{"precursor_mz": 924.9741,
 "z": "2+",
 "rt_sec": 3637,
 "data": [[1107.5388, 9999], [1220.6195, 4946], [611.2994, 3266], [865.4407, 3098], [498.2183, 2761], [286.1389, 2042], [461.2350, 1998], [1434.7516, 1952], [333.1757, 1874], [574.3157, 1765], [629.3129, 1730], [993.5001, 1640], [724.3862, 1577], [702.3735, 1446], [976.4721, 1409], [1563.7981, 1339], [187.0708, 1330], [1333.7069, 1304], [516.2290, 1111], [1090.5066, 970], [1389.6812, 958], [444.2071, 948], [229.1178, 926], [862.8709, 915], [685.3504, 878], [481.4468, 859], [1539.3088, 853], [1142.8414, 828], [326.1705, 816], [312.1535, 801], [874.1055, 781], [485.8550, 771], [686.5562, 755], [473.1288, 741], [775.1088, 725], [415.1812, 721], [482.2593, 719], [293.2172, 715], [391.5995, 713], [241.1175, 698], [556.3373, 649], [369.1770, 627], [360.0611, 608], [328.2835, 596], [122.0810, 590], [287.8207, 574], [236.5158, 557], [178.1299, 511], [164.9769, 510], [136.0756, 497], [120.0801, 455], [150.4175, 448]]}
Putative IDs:
- DAVETLINQYQLQGEK: almost certain, 99%
Modified residues: none; Elemental formula: C80H129N21O29; Calculated mass: 1847.9265 Da; Mass error: +3.9 ppm; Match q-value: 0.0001; Protein match: 4,4'-diaponeurosporenoate glycosyltransferase (crtQ, Q99R74); Organism: Staphylococcus aureus; Precursor neutral mass: 1847.934 Da; Order taken from the database: D1-A2, G14-K16
Matched peaks: 136.0756 (immonium Y) | 187.0708 (b2) | 229.1178 (int. VE) | 286.1389 (b3) | 333.1757 (y3) | 415.1812 (b4) | 444.2071 (y4-NH3) | 461.2350 (y4) | 498.2183 (b5-H2O) | 516.2290 (b5) | 574.3157 (y5) | 611.2994 (b6-H2O) | 629.3129 (b6) | 685.3504 (y6-NH3) | 702.3735 (y6) | 724.3862 (b7-H2O) | 865.4407 (y7) | 976.4721 (y8-NH3) | 993.5001 (y8) | 1090.5066 (y9-NH3) | 1107.5388 (y9) | 1220.6195 (y10) | 1333.7069 (y11) | 1434.7516 (y12) | 1563.7981 (y13)

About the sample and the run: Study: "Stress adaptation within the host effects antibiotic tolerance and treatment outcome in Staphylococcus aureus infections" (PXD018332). The sample was taken from Staphylococcus aureus. The protein sample was treated with trypsin for digestion. MS used: Q Exactive.